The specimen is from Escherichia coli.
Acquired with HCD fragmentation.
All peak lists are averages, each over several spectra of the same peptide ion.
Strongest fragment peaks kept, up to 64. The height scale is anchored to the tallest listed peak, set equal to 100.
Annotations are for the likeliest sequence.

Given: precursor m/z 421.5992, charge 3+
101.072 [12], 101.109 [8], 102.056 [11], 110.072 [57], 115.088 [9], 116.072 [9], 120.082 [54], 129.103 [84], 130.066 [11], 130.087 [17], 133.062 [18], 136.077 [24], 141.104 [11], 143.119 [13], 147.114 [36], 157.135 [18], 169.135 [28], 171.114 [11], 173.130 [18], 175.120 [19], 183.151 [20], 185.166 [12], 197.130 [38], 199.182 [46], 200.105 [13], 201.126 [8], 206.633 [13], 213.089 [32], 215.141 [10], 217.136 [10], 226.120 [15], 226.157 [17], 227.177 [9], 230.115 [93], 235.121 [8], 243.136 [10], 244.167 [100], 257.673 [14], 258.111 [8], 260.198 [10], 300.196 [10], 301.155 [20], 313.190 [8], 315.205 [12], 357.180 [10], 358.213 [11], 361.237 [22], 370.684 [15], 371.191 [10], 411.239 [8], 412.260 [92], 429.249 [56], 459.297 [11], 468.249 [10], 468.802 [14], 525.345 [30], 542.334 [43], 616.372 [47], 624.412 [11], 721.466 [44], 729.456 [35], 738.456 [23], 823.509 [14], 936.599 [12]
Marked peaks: y1 147.114, y2 244.167, y3 315.205, y4 412.260, y4++ 206.633, y5 525.345, y6 624.412, y7 721.466, y7++ 361.237, b3 358.213, b4 429.249, b5 542.334, b7 738.456, y1-H2O 129.103, y1-NH3 130.087, y2-H2O 226.157, b4-H2O 411.239, a1 101.109, internal-TQA 301.155, internal-QAI 313.190, imm(Q) 101.072
Hits:
#1 KTQAIPVLPAPK (prob. 0.99)
PTMs: none | Order not shown by the fragments: K1-Q3